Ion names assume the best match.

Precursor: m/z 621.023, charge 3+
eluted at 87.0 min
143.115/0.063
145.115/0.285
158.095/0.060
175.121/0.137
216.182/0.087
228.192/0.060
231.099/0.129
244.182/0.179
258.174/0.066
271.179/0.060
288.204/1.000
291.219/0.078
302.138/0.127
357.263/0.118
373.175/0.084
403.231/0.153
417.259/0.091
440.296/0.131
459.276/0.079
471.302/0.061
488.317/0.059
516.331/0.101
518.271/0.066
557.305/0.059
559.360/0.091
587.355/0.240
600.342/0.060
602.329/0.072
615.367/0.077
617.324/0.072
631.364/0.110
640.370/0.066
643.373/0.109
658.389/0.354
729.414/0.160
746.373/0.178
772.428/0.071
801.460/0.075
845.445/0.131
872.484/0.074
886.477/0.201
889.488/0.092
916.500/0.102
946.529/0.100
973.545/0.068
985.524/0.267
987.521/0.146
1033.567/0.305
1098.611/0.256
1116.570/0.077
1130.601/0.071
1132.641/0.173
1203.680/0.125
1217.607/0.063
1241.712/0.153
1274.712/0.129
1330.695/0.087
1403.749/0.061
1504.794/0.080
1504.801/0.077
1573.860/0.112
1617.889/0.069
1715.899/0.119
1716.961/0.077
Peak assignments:
158.095: y1-NH3
175.121: y1
216.182: a1
231.099: internal-TE
244.182: b1
271.179: y2-NH3
288.204: y2
357.263: b2
403.231: y3
417.259: internal-SGK[iTRAQ4plex]
440.296: b3-H2O
587.355: b4
602.329: internal-K[iTRAQ4plex]VDD
617.324: y5
640.370: b5-H2O
658.389: b5
729.414: b6
872.484: y6-NH3
946.529: y7
1033.567: y8
1132.641: y9
1203.680: y10
1274.712: y11
1403.749: y12
1504.801: y13
1573.860: b13
1617.889: y14
Peptide: [iTRAQ4plex]-VLTEAAVSGK[iTRAQ4plex]VDDLR
Conf.: near certain, 99%
Alternative assignments: none
Modifications: an iTRAQ 4-plex tag on the N-terminus and an iTRAQ 4-plex tag on K10; Elemental formula: C75[13C]6H141N21[15N]2O26; Calculated monoisotopic mass: 1860.0560 Da; Bond coverage: 12 of 14; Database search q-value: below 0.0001; Observed mass: 1860.047 Da; Residues whose order the peaks leave open: G9-K10, V11-D12

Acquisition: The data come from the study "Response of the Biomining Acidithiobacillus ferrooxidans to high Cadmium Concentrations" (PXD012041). Sampled organism(s): Acidithiobacillus ferrooxidans ATCC 53993. Sample details: strain: ATCC 53993; material: cells; itraq mix: control (114), adapted to 100 mM CdSO4 (115), 60 min shock in 75 mM CdSO4 (116). Digested with trypsin. The instrument in this experiment was TripleTOF 5600.